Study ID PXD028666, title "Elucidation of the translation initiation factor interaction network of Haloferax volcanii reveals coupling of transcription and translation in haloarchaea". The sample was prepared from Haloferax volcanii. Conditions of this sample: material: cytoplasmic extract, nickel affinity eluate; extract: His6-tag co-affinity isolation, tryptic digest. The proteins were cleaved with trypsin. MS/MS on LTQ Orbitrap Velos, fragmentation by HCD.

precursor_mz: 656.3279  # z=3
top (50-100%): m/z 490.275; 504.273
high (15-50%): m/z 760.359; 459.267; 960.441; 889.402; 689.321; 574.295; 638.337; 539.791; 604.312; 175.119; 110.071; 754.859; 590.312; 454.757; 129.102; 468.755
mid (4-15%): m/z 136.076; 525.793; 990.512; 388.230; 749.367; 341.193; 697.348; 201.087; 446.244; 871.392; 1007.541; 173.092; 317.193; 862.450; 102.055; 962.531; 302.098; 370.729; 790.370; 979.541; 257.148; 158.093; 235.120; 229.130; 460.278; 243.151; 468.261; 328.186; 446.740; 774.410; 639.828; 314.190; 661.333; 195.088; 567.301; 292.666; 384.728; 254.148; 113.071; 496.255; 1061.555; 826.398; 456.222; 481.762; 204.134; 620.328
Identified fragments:
504.273 b10²⁺
760.359 y8
459.267 y5
960.441 y10
889.402 y9
689.321 y7
574.295 y6
638.337 b6-NH3
539.791 b11²⁺
604.312 b12²⁺
175.119 y1
754.859 b15²⁺
468.755 b9²⁺
990.512 b10-NH3
388.230 y4
697.348 b14²⁺
201.087 int(AE)
871.392 y9-H2O
1007.541 b10
173.092 int(AE-CO)
317.193 y3
102.055 imm(E)
302.098 int(ADD)
790.370 b16²⁺
979.541 a10
257.148 b4²⁺
158.093 y1-NH3
229.130 y2-NH3
328.186 b6²⁺
639.828 b13²⁺
567.301 b5-NH3
292.666 b5²⁺
384.728 b7²⁺
1061.555 b11-NH3
First choice: RRAEAAID(-18.01)AAAEADDAAAAR - 85%; alternatively something else - 15%
Monoisotopic mass: 1965.9617 Da
Precursor mass error: +0.1 ppm
Share of listed intensity explained: 63%
Backbone bonds with an ion: 14 of 19
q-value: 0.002
Neutral mass: 1965.962 Da
Stretches of unproven order: R1-E4, D8-A9